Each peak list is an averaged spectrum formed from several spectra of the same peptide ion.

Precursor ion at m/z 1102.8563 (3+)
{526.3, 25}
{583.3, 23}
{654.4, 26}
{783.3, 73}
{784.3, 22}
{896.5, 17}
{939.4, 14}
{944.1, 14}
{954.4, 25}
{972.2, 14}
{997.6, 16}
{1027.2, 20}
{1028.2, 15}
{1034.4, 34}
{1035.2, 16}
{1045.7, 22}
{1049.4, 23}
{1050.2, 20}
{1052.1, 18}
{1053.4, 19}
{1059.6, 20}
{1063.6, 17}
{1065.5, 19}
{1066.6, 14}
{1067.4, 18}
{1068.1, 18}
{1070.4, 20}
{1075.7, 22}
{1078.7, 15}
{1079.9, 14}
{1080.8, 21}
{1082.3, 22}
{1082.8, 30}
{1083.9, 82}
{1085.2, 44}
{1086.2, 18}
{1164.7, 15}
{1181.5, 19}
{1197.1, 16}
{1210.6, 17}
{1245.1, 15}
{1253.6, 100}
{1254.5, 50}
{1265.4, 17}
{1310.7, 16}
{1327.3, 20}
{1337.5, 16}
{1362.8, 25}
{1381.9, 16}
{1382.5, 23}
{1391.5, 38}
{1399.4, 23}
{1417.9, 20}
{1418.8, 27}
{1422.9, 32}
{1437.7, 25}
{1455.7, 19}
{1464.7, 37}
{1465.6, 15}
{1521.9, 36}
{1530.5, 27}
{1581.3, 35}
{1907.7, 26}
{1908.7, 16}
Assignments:
* 526.3 = y4
* 583.3 = y5
* 654.4 = y6
* 783.3 = y7
* 896.5 = y8
* 997.6 = y9
* 1399.4 = y12
* 1063.6 = y19^2+
* 1210.6 = y21^2+
* 1310.7 = y23^2+
* 1181.5 = b10
* 1437.7 = b13
* 1907.7 = b17
* 954.4 = b17^2+
* 1327.3 = b23^2+
* 1362.8 = b24^2+
* 1391.5 = b25^2+
* 1464.7 = b26^2+
* 1530.5 = b27^2+
* 1245.1 = y22-H2O^2+
* 1197.1 = b21-H2O^2+
* 1455.7 = b26-H2O^2+
* 1034.4 = b9 or b18^2+
* 1253.6 = b22-H2O^2+ or y22^2+
* 784.3 = y7 isotope
* 1908.7 = b17 isotope
Matches:
  LDNNTELSFFANALEEVC(+57.02)IETIEAGFMTK (prob. 99%)
Modifications: carbamidomethylation on C18 | Bonds covered: 13 of 28 | From protein: Isocitrate dehydrogenase [NADP] cytoplasmic (Idh1, P41562) | Location: 346-374 | Protein's organism: Rattus norvegicus | Order not fixed by the main ion series: L1-E6, L7-S8, A11-A13, L14-V17, C18-E20, T28-K29

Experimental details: Sample species: Rattus norvegicus. Peptide fragmentation: CID. Fragment tolerance: 0.5 m/z.